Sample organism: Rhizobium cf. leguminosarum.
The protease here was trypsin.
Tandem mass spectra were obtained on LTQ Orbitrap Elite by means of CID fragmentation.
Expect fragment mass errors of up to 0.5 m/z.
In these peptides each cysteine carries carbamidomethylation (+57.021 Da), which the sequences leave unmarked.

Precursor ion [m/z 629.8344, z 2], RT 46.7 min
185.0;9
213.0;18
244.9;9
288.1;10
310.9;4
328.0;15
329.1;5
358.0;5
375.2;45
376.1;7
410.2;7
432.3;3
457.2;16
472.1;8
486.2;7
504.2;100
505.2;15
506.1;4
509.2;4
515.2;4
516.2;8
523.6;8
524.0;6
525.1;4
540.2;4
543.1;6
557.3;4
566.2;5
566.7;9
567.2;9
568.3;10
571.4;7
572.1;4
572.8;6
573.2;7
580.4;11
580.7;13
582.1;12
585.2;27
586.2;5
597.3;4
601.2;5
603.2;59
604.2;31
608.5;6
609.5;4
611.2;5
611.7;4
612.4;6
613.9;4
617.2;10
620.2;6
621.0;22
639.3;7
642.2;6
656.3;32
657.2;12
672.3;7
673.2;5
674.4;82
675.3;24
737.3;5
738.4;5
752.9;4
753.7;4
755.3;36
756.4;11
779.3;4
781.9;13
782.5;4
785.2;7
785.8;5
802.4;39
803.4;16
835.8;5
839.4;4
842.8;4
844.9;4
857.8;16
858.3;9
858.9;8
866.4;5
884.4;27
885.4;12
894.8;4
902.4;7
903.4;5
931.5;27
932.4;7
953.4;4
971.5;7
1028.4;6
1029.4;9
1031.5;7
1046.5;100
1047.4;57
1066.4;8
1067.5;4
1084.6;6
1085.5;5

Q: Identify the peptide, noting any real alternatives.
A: VLDEQAVESIR
ID confidence: firm, 99%

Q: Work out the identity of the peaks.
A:
mz,ion
1046.5,y9
504.2,y4
674.4,y6
603.2,y5
1047.4,y9 isotope
375.2,y3
802.4,y7
755.3,b7
656.3,b6
604.2,y5 isotope
884.4,b8
585.2,b5
931.5,y8
675.3,y6 isotope
621.0,parent-H2O^2+
213.0,b2
803.4,y7 isotope
457.2,b4
328.0,b3
505.2,y4 isotope
885.4,b8 isotope
657.2,b6 isotope
580.4,y10^2+
756.4,b7 isotope
288.1,y2
568.3,b5-NH3
567.2,b5-H2O
185.0,a2
1029.4,y9-NH3
1066.4,b10-H2O
932.4,y8 isotope
639.3,b6-NH3
486.2,y4-H2O
971.5,b9
376.1,y3 isotope
1084.6,b10
1028.4,y9-H2O
737.3,b7-H2O
866.4,b8-H2O
1085.5,b10 isotope
953.4,b9-H2O

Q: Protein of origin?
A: Gamma carbonic anhydrase family protein (HLI17_29310, A0A7Y2RAK1, Rhizobium laguerreae), residues 145 to 155.

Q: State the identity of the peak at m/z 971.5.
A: The signal at m/z 971.5 is annotated b9: the first 9 residues (VLDEQAVES), charge 1+.